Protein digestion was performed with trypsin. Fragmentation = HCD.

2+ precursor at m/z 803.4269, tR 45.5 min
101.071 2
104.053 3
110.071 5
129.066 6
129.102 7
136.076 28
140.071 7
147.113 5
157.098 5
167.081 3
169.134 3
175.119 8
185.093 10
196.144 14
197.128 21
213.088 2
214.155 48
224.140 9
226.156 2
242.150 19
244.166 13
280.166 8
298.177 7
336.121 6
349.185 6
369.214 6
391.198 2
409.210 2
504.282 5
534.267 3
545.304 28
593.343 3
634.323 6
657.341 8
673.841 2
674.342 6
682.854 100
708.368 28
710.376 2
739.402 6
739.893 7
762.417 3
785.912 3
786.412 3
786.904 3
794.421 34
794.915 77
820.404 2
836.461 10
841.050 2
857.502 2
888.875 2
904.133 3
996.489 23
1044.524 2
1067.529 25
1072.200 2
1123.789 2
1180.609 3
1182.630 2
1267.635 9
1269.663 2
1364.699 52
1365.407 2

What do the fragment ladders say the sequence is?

In neutral form, the 2+ precursor at m/z 803.4269 has a mass of 1604.839 Da.

Beginning at water plus a proton (19.018), read the y ions from the C-terminus:
y1 175.119: +156.101 = R
y3 349.185: +174.066 = a gap consistent with S + S
y5 545.304: +196.119 = a gap that may be P + V (this step gives no order)
y6 708.368: +163.064 = Y
y7 836.461: +128.093 = K
y8 996.489: +160.028 = C(+57.02)
y9 1067.529: +71.040 = A
y10 1180.609: +113.080 = L/I
y11 1267.635: +87.026 = S
y12 1364.699: +97.064 = P
Spacing between the final y ion and MH+: 241.15 = a gap that may be L/I + Q (this step gives no order)

Together the steps give <241.15>PSLAC[+57.0215]KY<196.119><174.066>R, with each open stretch written as its mass. L is written for L/I.

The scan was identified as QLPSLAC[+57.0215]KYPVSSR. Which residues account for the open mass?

QL accounts for the 241.15 gap (calc. 241.143).
PV accounts for the 196.119 gap (calc. 196.121).
SS accounts for the 174.066 gap (calc. 174.064).
The peptide's calculated mass is 1604.834 Da.

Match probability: 0.99
Matched peaks: y1 (175.119), y3 (349.185), y5 (545.304), y6 (708.368), y7 (836.461), y8 (996.489), y9 (1067.529), y9^2 (534.267), y10 (1180.609), y11 (1267.635), y11^2 (634.323), y12 (1364.699), y12^2 (682.854), y13^2 (739.402), b2 (242.150), y12-H2O^2 (673.841), y12-NH3^2 (674.342), b2-H2O (224.140), b4-NH3 (409.210), b9-NH3 (1044.524), a1 (101.071), a2 (214.155), p-H2O^2 (794.421), p-NH3^2 (794.915), int(PS-CO) (157.098), int(PS-H2O) (167.081), int(PV-CO) (169.134), int(PS) (185.093), int(PV) (197.128), int(LPS-H2O) (280.166), int(LPS) (298.177), int(PSLA) (369.214), int(PSLAC[+57.0215]K) (657.341), immonium Y (136.076)